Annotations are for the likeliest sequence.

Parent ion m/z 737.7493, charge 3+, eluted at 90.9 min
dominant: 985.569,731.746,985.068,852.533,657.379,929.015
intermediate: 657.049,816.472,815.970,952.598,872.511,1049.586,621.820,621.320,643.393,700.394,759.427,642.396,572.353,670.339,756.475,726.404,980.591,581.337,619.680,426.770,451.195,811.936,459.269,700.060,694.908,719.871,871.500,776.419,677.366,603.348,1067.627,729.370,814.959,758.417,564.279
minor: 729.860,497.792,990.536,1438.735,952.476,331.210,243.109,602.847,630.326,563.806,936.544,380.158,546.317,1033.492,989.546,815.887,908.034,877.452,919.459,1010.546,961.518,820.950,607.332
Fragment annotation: y3 +GVR (331.210) | y4 +Q (459.269) | y5 +L (572.353) | y6 +A (643.393) | y7 +L (756.475) | y9 +PV (952.598) | y10 +D (1067.627) | y11²⁺ +H (602.847) | y13²⁺ +AL (694.908) | y14²⁺ +E (759.427) | y15²⁺ +L (815.970) | y16²⁺ +L (872.511) | y17²⁺ +A (908.034) | y18²⁺ +G (936.544) | y19²⁺ +P (985.068) | y19³⁺ (657.049) | b2 +QN (243.109) | b12²⁺ (630.326) | b4-NH3 (380.158) | b5-NH3 (451.195) | b6-NH3 (564.279) | b7-NH3 (677.366) | b9-NH3 (877.452) | b10-H2O (989.546) | b10-NH3 (990.536) | b11-H2O²⁺ (563.806) | b12-H2O²⁺ (621.320) | b13-NH3²⁺ (670.339) | b14-NH3 (1438.735) | b14-NH3²⁺ (719.871) | b15-NH3²⁺ (776.419) | b16-NH3²⁺ (811.936) | b20-NH3²⁺ (1010.546) | p-H2O³⁺ (731.746) | y11²⁺ M+1 (603.348) | b12-H2O²⁺ M+1 (621.820) | y19³⁺ M+1 (657.379) | y15²⁺ M+1 (816.472) | y19²⁺ M+1 (985.569)
Candidates, best first: {"QNPGALLEALHDPVLALQGVR": "99%"}
Chemical formula: C98H163N29O29
Mass error: +4.0 ppm
Explained intensity: 71%
Bond coverage: 15 of 20
From protein: IQ motif containing GTPase activating protein 3 (Iqgap3, F8VQ29)
Residues: 307-327
Taxon: Mus musculus

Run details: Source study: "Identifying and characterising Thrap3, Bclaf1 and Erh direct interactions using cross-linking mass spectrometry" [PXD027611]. Sample origin: Mus musculus. Experimental condition: strain: mouse embryonic stem cells; material: nuclear extract; treatment: DSSO cross-linking; extract: anti-ARID1A immunoprecipitation, high-pH reversed-phase fractionated. Digestion: trypsin. How were the spectra acquired? On Orbitrap Fusion Lumos, using CID.